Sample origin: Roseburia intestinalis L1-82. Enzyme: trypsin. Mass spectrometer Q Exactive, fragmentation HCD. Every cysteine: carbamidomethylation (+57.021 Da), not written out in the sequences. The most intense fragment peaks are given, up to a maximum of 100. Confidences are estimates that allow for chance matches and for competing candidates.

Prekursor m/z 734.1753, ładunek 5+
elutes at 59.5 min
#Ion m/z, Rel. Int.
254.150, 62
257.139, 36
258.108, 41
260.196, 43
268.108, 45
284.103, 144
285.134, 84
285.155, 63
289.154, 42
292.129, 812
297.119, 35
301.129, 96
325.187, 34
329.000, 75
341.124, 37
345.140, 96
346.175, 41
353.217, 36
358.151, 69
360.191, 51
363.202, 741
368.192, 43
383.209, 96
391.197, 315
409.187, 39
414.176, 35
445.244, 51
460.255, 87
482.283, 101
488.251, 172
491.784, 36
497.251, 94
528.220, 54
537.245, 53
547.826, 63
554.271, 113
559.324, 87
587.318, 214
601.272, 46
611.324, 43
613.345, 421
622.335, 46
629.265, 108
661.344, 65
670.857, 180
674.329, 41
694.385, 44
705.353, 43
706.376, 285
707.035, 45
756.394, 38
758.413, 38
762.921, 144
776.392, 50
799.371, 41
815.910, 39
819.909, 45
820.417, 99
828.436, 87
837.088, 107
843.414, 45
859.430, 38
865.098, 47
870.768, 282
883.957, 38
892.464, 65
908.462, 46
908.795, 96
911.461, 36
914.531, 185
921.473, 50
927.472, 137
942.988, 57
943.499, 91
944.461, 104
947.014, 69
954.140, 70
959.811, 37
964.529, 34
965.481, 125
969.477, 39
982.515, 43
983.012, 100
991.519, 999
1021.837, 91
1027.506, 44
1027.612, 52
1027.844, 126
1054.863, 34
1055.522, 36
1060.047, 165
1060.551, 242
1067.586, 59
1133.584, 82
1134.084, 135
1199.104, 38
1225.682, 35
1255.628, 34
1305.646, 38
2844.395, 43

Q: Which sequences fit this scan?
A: YAGVPVWNGLTNEFHPTQMLADMLTIREHLGR
ID confidence: firm, 99%

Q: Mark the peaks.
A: y17 2+ = 991.52, b3 = 292.13, a4 = 363.20, y10 2+ = 613.35, b4 = 391.20, y12 2+ = 706.38, y22 3+ = 870.77, y18 2+ iso1 = 1060.55, b6 = 587.32, y11 2+ = 670.86, b5 = 488.25, y18 2+ = 1060.05, y13 2+ = 762.92, y24 3+ = 927.47, y19 2+ iso1 = 1134.08, y26 3+ iso1 = 1027.84, y25 3+ = 965.48, PVWNG internal = 554.27, y21 3+ = 837.09, b9 = 944.46, y4 = 482.28, y17-NH3 2+ = 983.01, PVW internal = 383.21, TNE internal = 345.14, WN internal = 301.13, y23 3+ iso1 = 908.80, PVWN internal = 497.25, y14 2+ = 828.44, a6 = 559.32, a5 = 460.26, FH internal = 285.13, y19 2+ = 1133.58, WNG internal = 358.15, y15 2+ = 892.46, y17 3+ = 661.34, NGL internal = 285.16, y9 2+ = 547.83, GVP internal = 254.15, y16 2+ = 942.99, NEFH internal = 528.22, y23 3+ = 908.46, y18 3+ = 707.04, b15 2+ = 843.41, y26 3+ = 1027.51, y17-H2O 2+ = 982.52, y5 = 611.32, y15-NH3 2+ = 883.96, y22 2+ = 1305.65, GVPV internal = 353.22, FH-CO internal = 257.14, EFH internal = 414.18, y10 = 1225.68, AGVP internal = 325.19, y8-NH3 = 964.53

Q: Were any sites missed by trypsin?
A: 1, on the C-terminal side of R27.